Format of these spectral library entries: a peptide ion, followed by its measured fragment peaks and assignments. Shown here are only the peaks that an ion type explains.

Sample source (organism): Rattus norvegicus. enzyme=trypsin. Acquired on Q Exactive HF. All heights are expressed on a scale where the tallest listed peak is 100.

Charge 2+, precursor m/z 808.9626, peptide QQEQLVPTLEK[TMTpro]
* mz=199.1075 int=1 label=int(PT)
* mz=239.1137 int=5 label=b2-H2O
* mz=240.0977 int=16 label=b2-NH3
* mz=242.1497 int=2 label=int(QL)
* mz=257.1243 int=5 label=b2
* mz=258.1082 int=11 label=int(QE)
* mz=305.2143 int=3 label=cleaved tag
* mz=341.2180 int=1 label=int(QLV)
* mz=353.1816 int=3 label=int(EQL-H2O)
* mz=368.1561 int=5 label=b3-H2O
* mz=369.1402 int=13 label=b3-NH3
* mz=371.1921 int=3 label=int(EQL)
* mz=386.1667 int=12 label=b3
* mz=441.2345 int=1 label=int(PTLE)
* mz=451.3195 int=14 label=y1
* mz=496.2147 int=8 label=b4-H2O
* mz=497.1985 int=15 label=b4-NH3
* mz=499.2506 int=2 label=int(QEQL)
* mz=514.2252 int=4 label=b4
* mz=562.3516 int=1 label=y2-H2O
* mz=580.3619 int=10 label=y2
* mz=599.3146 int=2 label=a5
* mz=609.2986 int=9 label=b5-H2O
* mz=610.2819 int=9 label=b5-NH3
* mz=627.3094 int=4 label=b5
* mz=693.4464 int=9 label=y3
* mz=708.3672 int=6 label=b6-H2O
* mz=726.3782 int=1 label=b6
* mz=776.4828 int=1 label=y4-H2O
* mz=794.4936 int=6 label=y4
* mz=873.5359 int=6 label=y5-H2O
* mz=891.5460 int=100 label=y5
* mz=990.6149 int=13 label=y6
* mz=1103.6990 int=3 label=y7
Probability correct: 0.99

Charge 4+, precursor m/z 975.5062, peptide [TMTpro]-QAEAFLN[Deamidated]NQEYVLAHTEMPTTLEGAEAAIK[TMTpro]
* mz=110.0712 int=5 label=imm. H
* mz=120.0807 int=7 label=imm. F
* mz=136.0757 int=3 label=imm. Y
* mz=187.1440 int=2 label=int(TL-CO)
* mz=201.0869 int=5 label=int(AE)
* mz=215.1389 int=2 label=int(TL)
* mz=243.1340 int=2 label=int(LE)
* mz=258.1084 int=5 label=int(QE)
* mz=272.1246 int=3 label=int(AEA)
* mz=282.1450 int=6 label=int(PTT-H2O)
* mz=300.1554 int=4 label=int(PTT)
* mz=305.2144 int=4 label=cleaved tag
* mz=343.1615 int=2 label=int(LN[Deamidated]N)
* mz=433.2729 int=4 label=b1
* mz=451.3199 int=62 label=y1
* mz=487.1782 int=2 label=int(N[Deamidated]NQE)
* mz=499.1971 int=2 label=int(HTEM)
* mz=504.3101 int=3 label=b2
* mz=542.2823 int=3 label=int(PTTLE)
* mz=564.4040 int=51 label=y2
* mz=599.3035 int=3 label=int(PTTLEG)
* mz=633.3532 int=7 label=b3
* mz=635.4413 int=36 label=y3
* mz=704.3901 int=19 label=b4
* mz=706.4785 int=22 label=y4
* mz=817.5112 int=2 label=y5-H2O
* mz=835.5203 int=9 label=y5
* mz=851.4582 int=29 label=b5
* mz=906.5562 int=2 label=y6
* mz=963.5854 int=3 label=y7
* mz=964.5405 int=26 label=b6
* mz=1079.5702 int=11 label=b7
* mz=1092.6254 int=2 label=y8
* mz=1193.6128 int=8 label=b8
* mz=1303.6541 int=2 label=b9-H2O
* mz=1321.6710 int=9 label=b9
* mz=1433.6906 int=3 label=b10-NH3
* mz=1450.7134 int=16 label=b10
* mz=1596.7566 int=3 label=b11-NH3
* mz=1613.7755 int=8 label=b11
* mz=1712.8512 int=7 label=b12
* mz=1825.9362 int=3 label=b13
* mz=1896.9657 int=4 label=b14
* mz=2006.0303 int=2 label=a15
* mz=2034.0265 int=8 label=b15
* mz=2117.0605 int=3 label=b16-H2O
* mz=2135.0747 int=10 label=b16
* mz=2236.1221 int=3 label=a17
* mz=2246.1018 int=16 label=b17-H2O
* mz=2264.1157 int=47 label=b17
* mz=2367.1587 int=11 label=a18
* mz=2377.1372 int=17 label=b18-H2O
* mz=2395.1555 int=100 label=b18
* mz=2492.2097 int=2 label=b19
* mz=2575.2454 int=12 label=b20-H2O
* mz=2593.2598 int=9 label=b20
* mz=2666.3115 int=3 label=a21
* mz=2676.2932 int=38 label=b21-H2O
* mz=2694.3042 int=11 label=b21
* mz=2779.3972 int=2 label=a22
* mz=2789.3774 int=6 label=b22-H2O
* mz=2807.3918 int=6 label=b22
* mz=2918.4236 int=2 label=b23-H2O
* mz=2936.4314 int=8 label=b23
* mz=2993.4529 int=4 label=b24
* mz=3064.4878 int=2 label=b25
Probability correct: 0.95

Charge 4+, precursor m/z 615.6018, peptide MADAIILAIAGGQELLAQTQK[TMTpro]
* mz=115.0502 int=5 label=int(GG)
* mz=157.1335 int=17 label=int(AI-CO)
* mz=175.0900 int=15 label=a2
* mz=185.1284 int=17 label=int(AI)
* mz=186.0873 int=14 label=int(GQ)
* mz=199.1805 int=6 label=int(II-CO)
* mz=200.1029 int=9 label=int(AQ)
* mz=203.0849 int=10 label=b2
* mz=212.1030 int=5 label=int(QT-H2O)
* mz=215.1391 int=5 label=int(EL-CO)
* mz=227.1754 int=10 label=int(II)
* mz=230.1136 int=9 label=int(QT)
* mz=243.1088 int=13 label=int(GGQ)
* mz=243.1338 int=7 label=int(EL)
* mz=258.1085 int=16 label=int(QE)
* mz=298.2126 int=16 label=int(AII)
* mz=300.1540 int=15 label=int(DAI)
* mz=305.2144 int=8 label=cleaved tag
* mz=313.1870 int=4 label=int(LAQ)
* mz=314.1461 int=9 label=int(AGGQ)
* mz=315.1300 int=9 label=int(GQE)
* mz=318.1118 int=22 label=b3
* mz=353.1819 int=5 label=int(QEL-H2O)
* mz=361.1540 int=5 label=a4
* mz=369.2498 int=6 label=int(LAIA)
* mz=371.1924 int=25 label=int(QEL)
* mz=372.1515 int=15 label=int(GGQE)
* mz=389.1490 int=34 label=b4
* mz=451.3199 int=100 label=y1
* mz=474.2383 int=17 label=a5
* mz=484.2767 int=19 label=int(QELL)
* mz=502.2331 int=55 label=b5
* mz=561.3697 int=13 label=y2-H2O
* mz=562.3517 int=30 label=y2-NH3
* mz=579.3788 int=60 label=y2
* mz=662.4160 int=6 label=y3-H2O
* mz=680.4264 int=96 label=y3
* mz=700.4065 int=5 label=a7
* mz=728.4011 int=61 label=b7
* mz=771.4430 int=5 label=a8
* mz=790.4753 int=34 label=y4-H2O
* mz=791.4580 int=22 label=y4-NH3
* mz=799.4379 int=65 label=b8
* mz=808.4850 int=45 label=y4
* mz=861.5109 int=17 label=y5-H2O
* mz=862.4972 int=11 label=y5-NH3
* mz=879.5217 int=65 label=y5
* mz=912.5217 int=9 label=b9
* mz=974.5947 int=7 label=y6-H2O
* mz=975.5829 int=7 label=y6-NH3
* mz=992.6066 int=29 label=y6
* mz=1087.6782 int=4 label=y7-H2O
* mz=1105.6909 int=9 label=y7
Probability correct: 0.99